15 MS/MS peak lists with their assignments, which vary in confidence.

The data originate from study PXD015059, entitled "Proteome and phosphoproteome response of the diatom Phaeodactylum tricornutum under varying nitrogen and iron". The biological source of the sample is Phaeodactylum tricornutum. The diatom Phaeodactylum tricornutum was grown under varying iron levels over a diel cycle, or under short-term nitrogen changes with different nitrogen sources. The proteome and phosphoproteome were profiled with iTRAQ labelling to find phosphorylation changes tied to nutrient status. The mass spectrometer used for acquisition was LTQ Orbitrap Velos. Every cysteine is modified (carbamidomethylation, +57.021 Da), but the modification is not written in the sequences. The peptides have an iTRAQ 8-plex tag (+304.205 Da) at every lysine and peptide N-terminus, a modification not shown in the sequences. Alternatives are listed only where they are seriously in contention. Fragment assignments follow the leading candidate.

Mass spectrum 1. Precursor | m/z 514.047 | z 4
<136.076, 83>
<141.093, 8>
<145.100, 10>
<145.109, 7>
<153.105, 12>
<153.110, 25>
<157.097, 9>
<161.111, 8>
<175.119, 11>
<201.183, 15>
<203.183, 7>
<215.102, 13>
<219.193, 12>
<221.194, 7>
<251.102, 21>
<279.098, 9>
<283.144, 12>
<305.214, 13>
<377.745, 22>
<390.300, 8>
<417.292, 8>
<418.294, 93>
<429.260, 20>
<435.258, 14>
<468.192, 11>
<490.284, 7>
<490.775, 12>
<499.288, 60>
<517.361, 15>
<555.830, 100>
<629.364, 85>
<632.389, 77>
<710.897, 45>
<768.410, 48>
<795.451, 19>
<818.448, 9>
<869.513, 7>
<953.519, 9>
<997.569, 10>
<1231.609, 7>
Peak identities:
175.119  y1
377.745  y3^2
869.513  y4
435.258  y4^2
997.569  y5
499.288  y5^2
555.830  y6^2
629.364  y7^2
710.897  y8^2
768.410  y9^2
418.294  b1
517.361  b2
632.389  b3
795.451  b4
490.284  y5-H2O^2
490.775  y5-NH3^2
390.300  a1
215.102  int. VD
251.102  int. DY-CO
279.098  int. DY
136.076  imm(Y)
305.214  intact tag
Assignment: LVDYFLQDFKR selected as M+1
Conf.: secure
Also possible: -
Monoisotopic mass: 2051.1665 Da; Intensity explained: 80%; Observed mass: 2052.159 Da (M+1 peak); Order not fixed by the main ion series: F9-K10

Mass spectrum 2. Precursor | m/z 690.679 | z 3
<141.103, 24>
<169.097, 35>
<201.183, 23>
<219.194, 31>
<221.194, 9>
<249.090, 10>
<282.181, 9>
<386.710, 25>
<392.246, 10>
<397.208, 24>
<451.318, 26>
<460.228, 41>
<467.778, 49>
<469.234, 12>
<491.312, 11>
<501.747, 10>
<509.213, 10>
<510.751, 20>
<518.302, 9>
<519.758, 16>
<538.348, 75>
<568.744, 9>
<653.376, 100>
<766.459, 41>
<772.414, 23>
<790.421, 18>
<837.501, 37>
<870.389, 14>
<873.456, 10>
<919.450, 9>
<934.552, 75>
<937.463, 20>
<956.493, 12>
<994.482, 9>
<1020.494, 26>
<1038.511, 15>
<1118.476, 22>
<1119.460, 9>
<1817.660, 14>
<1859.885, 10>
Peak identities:
451.318  y1
538.348  y2
653.376  y3
766.459  y4
837.501  y5
934.552  y6
467.778  y6^2
518.302  y7^2
392.246  b1
491.312  b2
790.421  b5-H3PO4
870.389  b5-H2O
937.463  b6-H3PO4
1038.511  b7-H3PO4
1118.476  b7-H2O
141.103  int. PA-CO
169.097  int. PA
249.090  int. TM[Oxidation]
282.181  int. PAL
397.208  int. PALD
1119.460  b7-H2O M+1
Assignment: SVS[Phospho]ETM[Oxidation]TPALDSK
Conf.: probable
Also possible: -
Monoisotopic mass: 2069.0213 Da; Intensity explained: 67%; Observed mass: 2069.015 Da; Order not fixed by the main ion series: S3-M6

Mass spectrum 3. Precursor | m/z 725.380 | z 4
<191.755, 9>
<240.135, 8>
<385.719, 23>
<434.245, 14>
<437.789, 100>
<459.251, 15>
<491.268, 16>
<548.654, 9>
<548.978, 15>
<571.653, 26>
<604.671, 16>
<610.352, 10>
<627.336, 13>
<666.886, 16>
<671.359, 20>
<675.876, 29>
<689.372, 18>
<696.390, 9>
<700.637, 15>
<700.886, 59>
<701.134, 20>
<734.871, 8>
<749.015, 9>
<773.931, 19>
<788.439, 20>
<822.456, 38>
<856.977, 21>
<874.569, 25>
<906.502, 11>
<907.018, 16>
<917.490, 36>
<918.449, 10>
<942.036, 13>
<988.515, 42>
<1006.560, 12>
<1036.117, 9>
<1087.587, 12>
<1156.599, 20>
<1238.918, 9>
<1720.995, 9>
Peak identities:
874.569  y5
437.789  y5^2
610.352  y8^2
666.886  y9^2
773.931  y11^2
822.456  y12^2
548.654  y12^3
434.245  b1
491.268  b2
689.372  b4
788.439  b5
917.490  b6
988.515  b7
1087.587  b8
856.977  y13-H3PO4^2
906.502  y14-H3PO4^2
942.036  y15-H3PO4^2
1006.560  y16-H3PO4^2
671.359  b4-H2O
1156.599  b9-H3PO4
700.637  parent-H3PO4^4
700.886  parent-H3PO4^4 M+1
701.134  parent-H3PO4^4 M+2
907.018  y14-H3PO4^2 M+1
Assignment: EGPTVEAVS[Phospho]PVDLETDPAVKR selected as M+1
Conf.: secure
Also possible: -
Monoisotopic mass: 2896.5044 Da; Intensity explained: 73%; Observed mass: 2897.491 Da (M+1 peak); Order not fixed by the main ion series: P3-T4, V11-D12, E14-D16, P17-R21

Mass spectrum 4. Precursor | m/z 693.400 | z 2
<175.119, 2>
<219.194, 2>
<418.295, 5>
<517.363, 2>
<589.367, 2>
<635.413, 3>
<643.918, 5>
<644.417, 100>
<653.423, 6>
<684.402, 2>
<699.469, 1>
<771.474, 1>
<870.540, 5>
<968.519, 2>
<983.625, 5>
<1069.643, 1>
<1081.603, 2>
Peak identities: nothing assigned
Assignment: unidentified
Observed mass: 1384.785 Da

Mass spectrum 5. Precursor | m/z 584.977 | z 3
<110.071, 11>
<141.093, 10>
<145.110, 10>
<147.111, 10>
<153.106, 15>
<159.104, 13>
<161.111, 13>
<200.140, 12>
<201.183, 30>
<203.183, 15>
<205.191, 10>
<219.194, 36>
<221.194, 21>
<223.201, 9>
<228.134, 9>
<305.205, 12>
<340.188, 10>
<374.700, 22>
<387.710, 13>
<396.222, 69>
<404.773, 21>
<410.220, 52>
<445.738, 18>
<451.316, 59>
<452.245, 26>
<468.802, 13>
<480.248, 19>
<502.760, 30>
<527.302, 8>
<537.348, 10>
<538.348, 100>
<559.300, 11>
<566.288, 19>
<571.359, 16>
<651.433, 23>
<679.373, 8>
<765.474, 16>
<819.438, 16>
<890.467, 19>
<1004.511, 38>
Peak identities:
451.316  y1
538.348  y2
651.433  y3
765.474  y4
452.245  b1
566.288  b2
679.373  b3
819.438  b5-H3PO4
890.467  b6-H3PO4
1004.511  b7-H3PO4
Assignment: M[Oxidation]NLS[Phospho]AANLSK
Conf.: secure
Also possible: -
Monoisotopic mass: 1751.9102 Da; Intensity explained: 37%; Observed mass: 1751.909 Da; Order not fixed by the main ion series: S4-A6

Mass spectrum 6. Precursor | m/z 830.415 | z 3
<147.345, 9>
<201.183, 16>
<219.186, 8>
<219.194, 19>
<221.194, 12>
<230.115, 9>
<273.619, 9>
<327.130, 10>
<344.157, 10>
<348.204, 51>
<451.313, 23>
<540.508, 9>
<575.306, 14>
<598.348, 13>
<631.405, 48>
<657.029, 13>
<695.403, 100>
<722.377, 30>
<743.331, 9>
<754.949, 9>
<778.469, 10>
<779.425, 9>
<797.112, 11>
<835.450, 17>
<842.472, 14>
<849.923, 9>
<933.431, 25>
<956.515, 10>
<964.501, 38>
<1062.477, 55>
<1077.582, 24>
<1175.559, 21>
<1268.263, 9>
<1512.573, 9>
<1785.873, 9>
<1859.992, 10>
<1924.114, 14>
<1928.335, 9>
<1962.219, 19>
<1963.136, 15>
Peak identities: nothing assigned
Assignment: not identified
Observed mass: 2488.223 Da

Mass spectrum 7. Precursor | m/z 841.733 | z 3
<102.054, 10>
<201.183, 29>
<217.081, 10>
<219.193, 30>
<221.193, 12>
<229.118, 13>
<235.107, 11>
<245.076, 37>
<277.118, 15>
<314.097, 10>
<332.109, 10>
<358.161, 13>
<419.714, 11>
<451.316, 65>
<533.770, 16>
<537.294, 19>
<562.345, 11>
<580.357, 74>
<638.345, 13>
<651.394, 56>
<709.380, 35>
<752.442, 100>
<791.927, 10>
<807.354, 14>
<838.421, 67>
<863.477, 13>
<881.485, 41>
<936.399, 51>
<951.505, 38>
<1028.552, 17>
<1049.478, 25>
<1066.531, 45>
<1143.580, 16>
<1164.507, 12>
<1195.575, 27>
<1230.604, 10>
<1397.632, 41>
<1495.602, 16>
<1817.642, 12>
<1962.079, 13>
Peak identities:
451.316  y1
580.357  y2
651.394  y3
752.442  y4
881.485  y5
1028.552  y6
1143.580  y7
1230.604  y8
807.354  b4
936.399  b5
1049.478  b6
1164.507  b7
1495.602  b10
562.345  y2-H2O
863.477  y5-H2O
537.294  b2-H3PO4
638.345  b3-H3PO4
709.380  b4-H3PO4
838.421  b5-H3PO4
951.505  b6-H3PO4
1066.531  b7-H3PO4
1195.575  b8-H3PO4
1397.632  b10-H3PO4
217.081  int. ES
229.118  int. LD
245.076  int. DE
277.118  int. FE
314.097  int. DES-H2O
332.109  int. DES
358.161  int. ELD
102.054  imm(E)
Assignment: S[Phospho]YTAELDESDFETAEK
Conf.: favoured
Also possible: SYT[Phospho]AELDESDFETAEK (outside chance)
These differ only in where the modification sits.
Observed mass: 2522.177 Da

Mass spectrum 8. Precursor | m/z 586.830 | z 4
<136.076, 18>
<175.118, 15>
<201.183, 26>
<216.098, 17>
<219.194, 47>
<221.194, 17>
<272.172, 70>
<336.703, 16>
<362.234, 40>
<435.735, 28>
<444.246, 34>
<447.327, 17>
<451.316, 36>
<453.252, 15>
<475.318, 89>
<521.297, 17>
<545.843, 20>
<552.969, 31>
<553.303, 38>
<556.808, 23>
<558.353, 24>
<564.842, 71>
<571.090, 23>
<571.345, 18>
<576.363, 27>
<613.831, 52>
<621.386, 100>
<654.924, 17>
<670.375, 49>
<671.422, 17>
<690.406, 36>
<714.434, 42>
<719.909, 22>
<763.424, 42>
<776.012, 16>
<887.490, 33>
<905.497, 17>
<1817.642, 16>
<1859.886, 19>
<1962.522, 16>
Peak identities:
175.118  y1
272.172  y2
521.297  y6^2
556.808  y7^2
613.831  y8^2
670.375  y9^2
719.909  y10^2
763.424  y11^2
362.234  b1
475.318  b2
576.363  b3
690.406  b4
905.497  b6
564.842  y8-H3PO4^2
621.386  y9-H3PO4^2
714.434  y11-H3PO4^2
558.353  b3-H2O
887.490  b6-H2O
447.327  a2
216.098  int. TN
Assignment: GITNQSVLNAAVKS[Phospho]PR selected as M+1
Conf.: secure
Also possible: -
Monoisotopic mass: 2342.2933 Da; Intensity explained: 63%; Observed mass: 2343.291 Da (M+1 peak); Order not fixed by the main ion series: A11-S14

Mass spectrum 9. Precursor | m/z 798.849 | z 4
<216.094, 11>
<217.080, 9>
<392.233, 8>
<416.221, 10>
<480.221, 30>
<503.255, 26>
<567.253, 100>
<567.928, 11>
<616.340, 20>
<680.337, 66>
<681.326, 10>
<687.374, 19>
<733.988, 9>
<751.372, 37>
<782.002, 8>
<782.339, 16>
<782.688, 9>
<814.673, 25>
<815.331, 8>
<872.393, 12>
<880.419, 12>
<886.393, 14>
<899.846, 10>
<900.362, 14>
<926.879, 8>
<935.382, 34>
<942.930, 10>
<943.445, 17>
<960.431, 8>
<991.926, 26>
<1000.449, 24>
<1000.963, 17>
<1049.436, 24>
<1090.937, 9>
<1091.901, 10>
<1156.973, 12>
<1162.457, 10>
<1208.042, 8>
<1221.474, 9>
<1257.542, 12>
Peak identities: nothing assigned
Assignment: no confident match
Observed mass: 3191.367 Da

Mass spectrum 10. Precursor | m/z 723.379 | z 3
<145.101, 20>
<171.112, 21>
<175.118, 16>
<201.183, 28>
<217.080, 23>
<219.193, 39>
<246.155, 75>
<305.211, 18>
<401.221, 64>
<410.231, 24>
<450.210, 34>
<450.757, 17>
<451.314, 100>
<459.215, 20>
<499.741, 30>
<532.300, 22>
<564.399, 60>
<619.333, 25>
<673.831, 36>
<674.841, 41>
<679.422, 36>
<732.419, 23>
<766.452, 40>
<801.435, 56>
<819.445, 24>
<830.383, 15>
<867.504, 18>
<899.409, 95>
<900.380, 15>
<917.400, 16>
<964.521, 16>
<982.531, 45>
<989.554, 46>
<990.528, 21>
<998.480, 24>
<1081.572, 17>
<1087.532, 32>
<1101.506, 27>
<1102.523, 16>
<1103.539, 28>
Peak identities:
451.314  y1
564.399  y2
679.422  y3
766.452  y4
867.504  y5
982.531  y6
1081.572  y7
830.383  b5
917.400  b6
1087.532  b8
964.521  y6-H2O
532.300  b3-H3PO4
619.333  b4-H3PO4
732.419  b5-H3PO4
819.445  b6-H3PO4
899.409  b6-H2O
998.480  b7-H2O
989.554  b8-H3PO4
171.112  int. VA
217.080  int. DT
305.211  intact tag
Assignment: SAS[Phospho]SLSVAVDTSDIK
Conf.: favoured
Also possible: SASS[Phospho]LSVAVDTSDIK (outside chance); S[Phospho]ASSLSVAVDTSDIK (outside chance)
These differ only in where the modification sits.
Observed mass: 2167.115 Da

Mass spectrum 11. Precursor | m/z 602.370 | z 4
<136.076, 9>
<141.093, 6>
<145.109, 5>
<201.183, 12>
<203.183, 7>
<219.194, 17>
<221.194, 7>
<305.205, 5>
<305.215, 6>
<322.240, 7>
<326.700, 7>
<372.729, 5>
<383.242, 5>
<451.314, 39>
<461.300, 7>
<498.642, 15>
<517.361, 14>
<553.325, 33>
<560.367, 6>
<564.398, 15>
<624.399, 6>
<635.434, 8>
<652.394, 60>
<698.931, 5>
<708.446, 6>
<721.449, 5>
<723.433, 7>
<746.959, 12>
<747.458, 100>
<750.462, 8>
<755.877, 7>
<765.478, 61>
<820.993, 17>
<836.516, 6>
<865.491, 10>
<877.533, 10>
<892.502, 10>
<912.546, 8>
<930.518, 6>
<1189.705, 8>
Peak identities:
451.314  y1
564.398  y2
635.434  y3
750.462  y4
865.491  y5
698.931  y7^2
747.458  y8^2
498.642  y8^3
820.993  y9^2
877.533  y10^2
553.325  b2
652.394  b3
765.478  b4
912.546  b5
721.449  b7^2
624.399  a3
930.518  int. PKVDDA
305.215  intact tag
Assignment: TFVLFPKVDDALK selected as M+1
Conf.: secure
Also possible: -
Monoisotopic mass: 2404.4498 Da; Intensity explained: 70%; Observed mass: 2405.451 Da (M+1 peak); Order not fixed by the main ion series: T1-F2

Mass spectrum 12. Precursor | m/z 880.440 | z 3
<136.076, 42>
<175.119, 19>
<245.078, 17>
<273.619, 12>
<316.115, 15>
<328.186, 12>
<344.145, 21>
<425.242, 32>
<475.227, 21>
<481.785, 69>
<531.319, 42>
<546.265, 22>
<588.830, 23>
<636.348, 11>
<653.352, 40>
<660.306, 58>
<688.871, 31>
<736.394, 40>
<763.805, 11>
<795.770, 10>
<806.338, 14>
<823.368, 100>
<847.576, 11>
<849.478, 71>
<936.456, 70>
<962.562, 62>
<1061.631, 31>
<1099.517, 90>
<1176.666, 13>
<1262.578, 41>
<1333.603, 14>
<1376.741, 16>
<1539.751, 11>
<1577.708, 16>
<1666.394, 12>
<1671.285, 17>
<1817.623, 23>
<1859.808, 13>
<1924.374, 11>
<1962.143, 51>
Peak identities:
175.119  y1
475.227  y4
546.265  y5
660.306  y6
823.368  y7
936.456  y8
1099.517  y9
1262.578  y10
1333.603  y11
1577.708  y13
736.394  b5
849.478  b6
962.562  b7
1061.631  b8
1176.666  b9
1376.741  b11
806.338  y7-NH3
245.078  int. DE
316.115  int. DEA
328.186  int. LVD
344.145  int. VDE
136.076  imm(Y)
Assignment: AM[Oxidation]GGVLLVDEAYYLYNAANDR selected as M+1
Conf.: secure
Also possible: -
Monoisotopic mass: 2637.3052 Da; Intensity explained: 65%; Observed mass: 2638.298 Da (M+1 peak); Order not fixed by the main ion series: A1-V5, A18-D20

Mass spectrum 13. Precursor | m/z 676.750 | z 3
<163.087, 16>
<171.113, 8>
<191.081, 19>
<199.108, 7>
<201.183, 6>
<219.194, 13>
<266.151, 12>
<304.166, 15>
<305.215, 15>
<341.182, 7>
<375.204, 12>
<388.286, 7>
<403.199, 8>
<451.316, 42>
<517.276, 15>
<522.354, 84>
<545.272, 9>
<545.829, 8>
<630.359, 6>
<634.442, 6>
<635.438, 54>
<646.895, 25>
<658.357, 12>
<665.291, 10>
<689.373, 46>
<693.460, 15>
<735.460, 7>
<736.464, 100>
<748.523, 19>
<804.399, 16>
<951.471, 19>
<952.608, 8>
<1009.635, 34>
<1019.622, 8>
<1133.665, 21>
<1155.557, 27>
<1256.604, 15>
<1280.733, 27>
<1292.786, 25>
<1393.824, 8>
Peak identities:
451.316  y1
522.354  y2
635.438  y3
634.442  y6^2
1292.786  b7
646.895  b7^2
1393.824  b8
305.215  intact tag
Assignment: PASNSVKTLAK
Conf.: secure
Also possible: -
Monoisotopic mass: 2027.2507 Da; Intensity explained: 32%; Observed mass: 2027.228 Da; Order not fixed by the main ion series: P1-S5, V6-K7

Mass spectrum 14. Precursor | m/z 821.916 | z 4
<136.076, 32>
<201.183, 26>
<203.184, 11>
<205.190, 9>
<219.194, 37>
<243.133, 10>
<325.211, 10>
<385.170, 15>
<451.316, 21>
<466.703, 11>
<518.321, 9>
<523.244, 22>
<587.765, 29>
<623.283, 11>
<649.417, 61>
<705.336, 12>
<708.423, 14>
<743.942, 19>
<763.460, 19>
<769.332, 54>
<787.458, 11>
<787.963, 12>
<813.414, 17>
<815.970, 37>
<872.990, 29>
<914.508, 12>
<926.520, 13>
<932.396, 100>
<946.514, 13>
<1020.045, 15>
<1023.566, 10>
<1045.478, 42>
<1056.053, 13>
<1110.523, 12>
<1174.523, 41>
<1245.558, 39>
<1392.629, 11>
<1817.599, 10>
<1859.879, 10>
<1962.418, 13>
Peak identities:
451.316  y1
649.417  y3
325.211  y3^2
763.460  y4
926.520  y5
708.423  y7^2
743.942  y8^2
787.458  y9^2
815.970  y10^2
872.990  y11^2
946.514  y12^2
1020.045  y13^2
769.332  b4
932.396  b5
1045.478  b6
1174.523  b7
1245.558  b8
1392.629  b9
914.508  y12-CH4SO^2
705.336  b4-CH4SO
1110.523  b7-CH4SO
243.133  int. IE
136.076  imm(Y)
787.963  y9^2 M+1
Assignment: DM[Oxidation]SDYIEAFM[Oxidation]NGSAGKYNPTK selected as M+1
Conf.: secure
Also possible: -
Monoisotopic mass: 3282.6305 Da; Intensity explained: 71%; Observed mass: 3283.635 Da (M+1 peak); Order not fixed by the main ion series: D1-D4, G15-K16, P19-T20

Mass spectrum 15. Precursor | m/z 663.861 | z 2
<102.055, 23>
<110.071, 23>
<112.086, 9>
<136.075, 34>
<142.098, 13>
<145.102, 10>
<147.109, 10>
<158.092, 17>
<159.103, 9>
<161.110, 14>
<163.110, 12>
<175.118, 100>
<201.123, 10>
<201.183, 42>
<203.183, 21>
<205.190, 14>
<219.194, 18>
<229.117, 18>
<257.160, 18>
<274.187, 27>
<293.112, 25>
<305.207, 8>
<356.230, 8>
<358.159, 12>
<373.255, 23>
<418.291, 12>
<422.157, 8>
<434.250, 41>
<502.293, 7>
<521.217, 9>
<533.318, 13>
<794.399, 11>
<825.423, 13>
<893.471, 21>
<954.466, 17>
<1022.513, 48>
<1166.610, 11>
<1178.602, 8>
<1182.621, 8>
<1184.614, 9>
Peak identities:
175.118  y1
274.187  y2
373.255  y3
502.293  y4
794.399  y6
893.471  y7
434.250  b1
533.318  b2
825.423  b4
954.466  b5
158.092  y1-NH3
257.160  y2-NH3
356.230  y3-NH3
201.123  int. VE-CO
229.117  int. VE
293.112  int. EY
422.157  int. EYE
521.217  int. VEYE
102.055  imm(E)
112.086  imm(R-NH3)
136.075  imm(Y)
305.207  intact tag
Assignment: EVEYEVVR
Conf.: secure
Also possible: -
Monoisotopic mass: 1325.7134 Da; Intensity explained: 61%; Observed mass: 1325.707 Da; Order not fixed by the main ion series: E3-Y4